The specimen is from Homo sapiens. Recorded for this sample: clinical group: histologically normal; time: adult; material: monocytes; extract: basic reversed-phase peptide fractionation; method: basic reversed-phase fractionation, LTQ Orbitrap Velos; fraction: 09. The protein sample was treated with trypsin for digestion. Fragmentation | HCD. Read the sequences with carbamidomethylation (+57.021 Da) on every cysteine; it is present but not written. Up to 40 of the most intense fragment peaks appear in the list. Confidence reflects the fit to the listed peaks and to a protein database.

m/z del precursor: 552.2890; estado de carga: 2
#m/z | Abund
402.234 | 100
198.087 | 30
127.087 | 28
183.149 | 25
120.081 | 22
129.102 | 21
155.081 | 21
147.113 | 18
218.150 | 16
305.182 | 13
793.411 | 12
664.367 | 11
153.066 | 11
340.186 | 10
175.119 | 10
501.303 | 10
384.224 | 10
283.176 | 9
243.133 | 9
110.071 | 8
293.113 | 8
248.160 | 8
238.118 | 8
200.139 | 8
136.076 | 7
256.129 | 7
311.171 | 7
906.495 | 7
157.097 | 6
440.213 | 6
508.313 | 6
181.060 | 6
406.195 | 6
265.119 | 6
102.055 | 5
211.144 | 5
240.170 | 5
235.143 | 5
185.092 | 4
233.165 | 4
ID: [+43.0058]-GPLEYVPSAK (99%)
Molecular formula: C50H78N12O16
Bond coverage: 8 of 9
Protein: Major vault protein (MVP, Q14764)
Precursor neutral mass: 1102.563 Da
Stretches of unproven order: G1-P2
Fragment matches:
402.23 → y4
198.09 → b2
183.15 → internal PL-CO
129.10 → y1-H2O
147.11 → y1
218.15 → y2
305.18 → y3
793.41 → y7
664.37 → y6
340.19 → internal PLE
501.30 → y5
384.22 → y4-H2O
283.18 → a3
243.13 → internal LE
293.11 → internal EY
238.12 → internal PSA-H2O
200.14 → y2-H2O
136.08 → imm. Y
256.13 → internal PSA
311.17 → b3
906.50 → y8
157.10 → internal PS-CO
440.21 → b4
406.20 → internal LEY
265.12 → internal EY-CO
102.06 → imm. E
211.14 → internal PL
185.09 → internal PS